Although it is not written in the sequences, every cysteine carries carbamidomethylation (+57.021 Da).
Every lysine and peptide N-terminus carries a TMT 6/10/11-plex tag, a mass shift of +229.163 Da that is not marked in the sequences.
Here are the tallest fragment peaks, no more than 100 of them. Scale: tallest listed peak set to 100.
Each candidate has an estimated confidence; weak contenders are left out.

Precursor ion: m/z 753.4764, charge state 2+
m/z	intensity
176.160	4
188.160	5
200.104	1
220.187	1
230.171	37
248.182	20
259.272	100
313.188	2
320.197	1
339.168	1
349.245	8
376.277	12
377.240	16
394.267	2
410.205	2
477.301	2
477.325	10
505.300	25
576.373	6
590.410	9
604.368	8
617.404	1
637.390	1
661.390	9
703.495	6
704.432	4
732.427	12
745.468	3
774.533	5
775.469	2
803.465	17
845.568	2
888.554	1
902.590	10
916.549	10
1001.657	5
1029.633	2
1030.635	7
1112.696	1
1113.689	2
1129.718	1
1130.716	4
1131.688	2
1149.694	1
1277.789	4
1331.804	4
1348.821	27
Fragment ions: 376.277 -> y1 | 477.325 -> y2 | 590.410 -> y3 | 703.495 -> y4 | 774.533 -> y5 | 845.568 -> y6 | 902.590 -> y7 | 1001.657 -> y8 | 1129.718 -> y9 | 377.240 -> b1 | 505.300 -> b2 | 604.368 -> b3 | 661.390 -> b4 | 732.427 -> b5 | 803.465 -> b6 | 916.549 -> b7 | 1029.633 -> b8 | 1112.696 -> y9-NH3 | 349.245 -> a1 | 477.301 -> a2 | 576.373 -> a3 | 704.432 -> a5 | 775.469 -> a6 | 888.554 -> a7 | 200.104 -> internal-GAA | 313.188 -> internal-GAAL | 230.171 -> whole tag
Top candidate: FQVGAALLTK
Posterior probability: 99%
Alternatives: nothing close
Modified residues: only the fixed ones; Calculated mass: 1504.9383 Da; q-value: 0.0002; Measured neutral mass: 1504.938 Da

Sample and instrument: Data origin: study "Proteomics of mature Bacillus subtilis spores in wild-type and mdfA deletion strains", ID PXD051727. Species: Bacillus subtilis PY79. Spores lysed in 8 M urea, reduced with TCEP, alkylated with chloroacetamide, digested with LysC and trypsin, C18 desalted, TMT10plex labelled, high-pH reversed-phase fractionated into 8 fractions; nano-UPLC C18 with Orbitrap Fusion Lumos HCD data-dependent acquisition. Conditions of this sample: strain: PY79; material: mature spores; extract: high pH reversed-phase peptide fraction; fraction: 8. The proteins underwent trypsin digestion.